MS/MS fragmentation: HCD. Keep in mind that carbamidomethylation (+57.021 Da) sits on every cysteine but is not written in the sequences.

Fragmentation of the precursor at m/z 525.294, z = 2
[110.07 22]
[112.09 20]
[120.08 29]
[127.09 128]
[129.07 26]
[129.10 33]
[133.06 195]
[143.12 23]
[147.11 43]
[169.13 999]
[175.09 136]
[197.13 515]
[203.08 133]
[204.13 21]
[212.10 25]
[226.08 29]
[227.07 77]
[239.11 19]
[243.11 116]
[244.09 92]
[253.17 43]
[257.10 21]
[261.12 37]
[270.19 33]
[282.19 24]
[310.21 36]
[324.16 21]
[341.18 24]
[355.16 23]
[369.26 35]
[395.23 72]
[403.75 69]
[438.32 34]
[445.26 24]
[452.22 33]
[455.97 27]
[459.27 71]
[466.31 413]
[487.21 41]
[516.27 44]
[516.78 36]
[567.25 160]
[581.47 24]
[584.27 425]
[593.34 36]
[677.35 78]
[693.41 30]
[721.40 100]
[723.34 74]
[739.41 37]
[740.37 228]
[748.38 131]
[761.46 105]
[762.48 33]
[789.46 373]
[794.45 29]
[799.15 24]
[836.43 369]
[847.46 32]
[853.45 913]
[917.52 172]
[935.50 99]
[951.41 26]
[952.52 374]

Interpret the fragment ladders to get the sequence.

Since the precursor at m/z 525.294 has charge 2+, its neutral mass is 1048.573 Da.

y series, C-terminal end first, starting from the mass of water plus a proton (19.018):
y1 133.06: +114.04 = N
y2 261.12: +128.06 = Q
y4 487.21: +226.09 = a gap, perhaps E + P
y5 584.27: +97.06 = P
y6 740.37: +156.10 = R
y7 853.45: +113.08 = L/I
y8 952.52: +99.07 = V
Delta mass, final y ion to intact peptide (MH+): 97.06 = P

The b series goes from the N-terminus, and its starting value is a proton (1.007):
b2 197.13: +196.12 = a gap, perhaps P + V
b3 310.21: +113.08 = L/I
b4 466.31: +156.10 = R
b? 789.46: +323.15 = a gap, perhaps H + W
b? 917.52: +128.06 = Q
The whole peptide (MH+ - H2O) lies 114.05 above the last b ion, matching N

These singly charged ions give only part of the sequence: PVLRP[gap 226.09]QN. L stands for leucine or isoleucine, which have the same mass.

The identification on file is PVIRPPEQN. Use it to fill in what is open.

226.09 Da is PE, whose residues add up to 226.095.
Total: 1048.567 Da calculated, 1048.573 Da from the precursor.

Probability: 0.90
What each peak is:
  133.06 y1
  261.12 y2
  487.21 y4
  584.27 y5
  740.37 y6
  853.45 y7
  952.52 y8
  197.13 b2
  310.21 b3
  466.31 b4
  282.19 b5^2
  789.46 b7
  395.23 b7^2
  917.52 b8
  459.27 b8^2
  243.11 y2-18
  244.09 y2-17
  567.25 y5-17
  723.34 y6-17
  836.43 y7-17
  935.50 y8-17
  169.13 a2
  438.32 a4
  761.46 a7
  516.78 precursor-17^2
  270.19 int(IR)
  324.16 int(PPE)
  355.16 int(PEQ)
  369.26 int(VIR)
  452.22 int(PPEQ)
  112.09 immonium R-17